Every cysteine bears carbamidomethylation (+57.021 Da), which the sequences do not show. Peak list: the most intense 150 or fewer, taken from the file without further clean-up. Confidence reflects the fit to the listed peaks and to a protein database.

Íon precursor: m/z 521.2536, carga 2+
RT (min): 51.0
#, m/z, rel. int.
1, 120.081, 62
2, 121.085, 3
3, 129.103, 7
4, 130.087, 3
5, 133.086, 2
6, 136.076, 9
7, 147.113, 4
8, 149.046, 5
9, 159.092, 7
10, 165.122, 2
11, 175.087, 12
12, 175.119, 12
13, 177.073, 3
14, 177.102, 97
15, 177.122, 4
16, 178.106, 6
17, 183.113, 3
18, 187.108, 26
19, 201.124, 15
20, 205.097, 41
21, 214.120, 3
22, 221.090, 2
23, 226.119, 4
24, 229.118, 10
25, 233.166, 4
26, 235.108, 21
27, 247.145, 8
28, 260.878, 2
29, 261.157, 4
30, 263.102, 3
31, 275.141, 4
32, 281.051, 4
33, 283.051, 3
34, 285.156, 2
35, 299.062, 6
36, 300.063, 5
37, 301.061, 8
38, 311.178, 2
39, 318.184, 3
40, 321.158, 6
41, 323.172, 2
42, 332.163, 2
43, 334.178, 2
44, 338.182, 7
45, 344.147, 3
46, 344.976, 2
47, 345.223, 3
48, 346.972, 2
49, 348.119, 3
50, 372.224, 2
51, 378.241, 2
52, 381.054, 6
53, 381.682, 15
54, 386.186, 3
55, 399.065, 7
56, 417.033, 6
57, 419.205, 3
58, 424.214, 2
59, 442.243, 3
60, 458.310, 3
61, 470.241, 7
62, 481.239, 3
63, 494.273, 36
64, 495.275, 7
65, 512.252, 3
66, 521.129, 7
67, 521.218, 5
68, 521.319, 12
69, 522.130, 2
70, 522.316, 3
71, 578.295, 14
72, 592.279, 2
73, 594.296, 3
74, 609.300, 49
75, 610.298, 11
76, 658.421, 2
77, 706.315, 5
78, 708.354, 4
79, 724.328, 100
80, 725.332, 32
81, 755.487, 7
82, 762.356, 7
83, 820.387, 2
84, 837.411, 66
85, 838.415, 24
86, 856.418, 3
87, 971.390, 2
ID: GFLDDGVYR 99%
Mods: none; Chemical formula: C47H68N12O15; Monoisotopic mass: 1040.4927 Da; Error: -0.1 ppm; Share of listed intensity explained: 67%; Cleavages seen: 6 of 8; Protein: Beta-cyclopiazonate dehydrogenase (cpaO, Q2UG11); Taxon: Aspergillus oryzae; Cleavage: one end was not made by the enzyme; Order not shown by the fragments: G1-F2, G6-V7
Labelled peaks:
* 120.081 = F immonium
* 121.085 = F immonium+i
* 136.076 = Y immonium
* 175.119 = y1
* 177.102 = a2
* 178.106 = a2+i
* 201.124 = int(LD-CO)
* 205.097 = b2
* 229.118 = int(LD)
* 318.184 = b3
* 321.158 = y2-NH3
* 338.182 = y2
* 344.147 = int(LDD)
* 419.205 = y7²⁺
* 494.273 = y4
* 495.275 = y4+i
* 512.252 = precursor-H2O²⁺
* 592.279 = y5-NH3
* 609.300 = y5
* 610.298 = y5+i
* 706.315 = y6-H2O
* 724.328 = y6
* 725.332 = y6+i
* 820.387 = y7-NH3
* 837.411 = y7
* 838.415 = y7+i

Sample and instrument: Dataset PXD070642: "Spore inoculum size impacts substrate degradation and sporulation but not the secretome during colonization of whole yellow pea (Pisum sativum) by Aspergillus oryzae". Species listed for the study: Lathyrus oleraceus and Aspergillus oryzae RIB40. Sample details: material: aqueous extract of colonized pea; time: 7 days; medium: whole yellow pea (solid-state fermentation). Proteolytic enzyme: trypsin. What were the spectra measured on? Orbitrap Exploris 480.